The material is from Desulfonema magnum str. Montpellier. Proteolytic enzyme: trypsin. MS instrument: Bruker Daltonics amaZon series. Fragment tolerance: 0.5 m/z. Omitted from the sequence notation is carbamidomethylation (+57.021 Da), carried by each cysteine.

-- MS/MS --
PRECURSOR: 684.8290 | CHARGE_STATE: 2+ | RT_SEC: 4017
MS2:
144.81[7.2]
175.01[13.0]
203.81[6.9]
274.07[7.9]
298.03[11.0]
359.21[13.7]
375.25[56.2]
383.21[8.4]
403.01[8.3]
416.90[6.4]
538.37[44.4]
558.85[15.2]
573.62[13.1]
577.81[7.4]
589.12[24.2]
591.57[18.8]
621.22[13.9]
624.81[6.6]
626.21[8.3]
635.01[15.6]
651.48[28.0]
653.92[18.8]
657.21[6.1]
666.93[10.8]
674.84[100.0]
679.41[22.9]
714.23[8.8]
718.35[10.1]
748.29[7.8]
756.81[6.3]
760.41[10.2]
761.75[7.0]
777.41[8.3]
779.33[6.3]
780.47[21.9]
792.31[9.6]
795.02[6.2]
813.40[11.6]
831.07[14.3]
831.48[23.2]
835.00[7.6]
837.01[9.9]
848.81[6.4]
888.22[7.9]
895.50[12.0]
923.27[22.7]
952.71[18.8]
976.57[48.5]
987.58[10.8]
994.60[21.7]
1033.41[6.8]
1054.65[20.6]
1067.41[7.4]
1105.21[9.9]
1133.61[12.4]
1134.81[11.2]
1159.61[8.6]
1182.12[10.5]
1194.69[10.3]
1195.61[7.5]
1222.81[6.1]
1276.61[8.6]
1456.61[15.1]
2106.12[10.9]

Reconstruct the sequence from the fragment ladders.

The precursor has m/z 684.8290 and charge 2+, which gives a neutral mass of 1367.643 Da.

y ladder from the C-terminus, baseline water + proton = 19.018:
y1 175.01: +155.99 = R
y2 274.07: +99.06 = V
y3 375.25: +101.18 = T
y4 538.37: +163.12 = Y
y5 651.48: +113.11 = L/I
y6 780.47: +128.99 = E
y7 895.50: +115.03 = D
y8 952.71: +57.21 = G
Final y -> MH+: 415.94 = residues left unassigned

b series, reading in from the N-terminus, initial value a proton (1.007):
b 589.12: +588.11 = residues left unassigned
b 718.35: +129.23 = E
b 831.48: +113.13 = L/I
b 994.60: +163.12 = Y
b 1194.69: +200.09 = possibly A + E, or L/I + S, or T + V
From: last b ion; to: whole peptide (MH+ - H2O); difference: 155.95 = R

These steps get as far as [415.94 Da]GDELYTVR, leaving the gaps open. Read L as L or I.

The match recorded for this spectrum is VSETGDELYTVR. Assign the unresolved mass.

VSET accounts for the 415.94 gap (calc. 416.191).
The whole peptide comes to 1367.657 Da, against 1367.643 measured.

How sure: 99%
Annotation:
175.01 y1
274.07 y2
375.25 y3
538.37 y4
651.48 y5
780.47 y6
895.50 y7
952.71 y8
589.12 b6
718.35 b7
831.48 b8
994.60 b9
1194.69 b11
298.03 b3-H2O
813.40 b8-H2O
976.57 b9-H2O
1067.41 a10
1195.61 b11 13C